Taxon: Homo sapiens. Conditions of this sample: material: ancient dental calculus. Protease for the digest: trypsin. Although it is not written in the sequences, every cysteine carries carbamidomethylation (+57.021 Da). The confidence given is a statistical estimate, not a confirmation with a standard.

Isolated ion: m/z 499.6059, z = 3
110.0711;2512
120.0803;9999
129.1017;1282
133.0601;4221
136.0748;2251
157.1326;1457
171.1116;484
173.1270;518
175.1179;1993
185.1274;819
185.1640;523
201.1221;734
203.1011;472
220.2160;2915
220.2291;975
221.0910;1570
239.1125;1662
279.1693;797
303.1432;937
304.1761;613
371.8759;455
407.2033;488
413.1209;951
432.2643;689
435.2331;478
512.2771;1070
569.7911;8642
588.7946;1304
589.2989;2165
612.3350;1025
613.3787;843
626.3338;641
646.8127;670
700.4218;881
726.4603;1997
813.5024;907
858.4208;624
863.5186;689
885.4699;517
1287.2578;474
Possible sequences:
1) FRVPLLHCDLIN	almost certain, 99%
Mods: only the fixed ones | Chemical formula: C68H109N19O17S | Monoisotopic mass: 1495.7970 Da | Cleavages seen: 8 of 11 | Protein match: Eosinophil cationic protein (RNASE3, P12724) | Peptide ends: one end was not made by the enzyme
Fragment ions:
110.0711;2512 imm. H
120.0803;9999 imm. F
129.1017;1282 ?
133.0601;4221 y1
136.0748;2251 ?
157.1326;1457 ?
171.1116;484 ?
173.1270;518 ?
175.1179;1993 ?
185.1274;819 ?
185.1640;523 ?
201.1221;734 ?
203.1011;472 ?
220.2160;2915 ?
220.2291;975 ?
221.0910;1570 ?
239.1125;1662 ?
279.1693;797 ?
303.1432;937 ?
304.1761;613 b2
371.8759;455 ?
407.2033;488 ?
413.1209;951 int. HCD
432.2643;689 b7²⁺
435.2331;478 ?
512.2771;1070 b8²⁺
569.7911;8642 b9²⁺
588.7946;1304 ?
589.2989;2165 ?
612.3350;1025 ?
613.3787;843 b5
626.3338;641 b10²⁺
646.8127;670 ?
700.4218;881 ?
726.4603;1997 b6
813.5024;907 ?
858.4208;624 ?
863.5186;689 b7
885.4699;517 ?
1287.2578;474 ?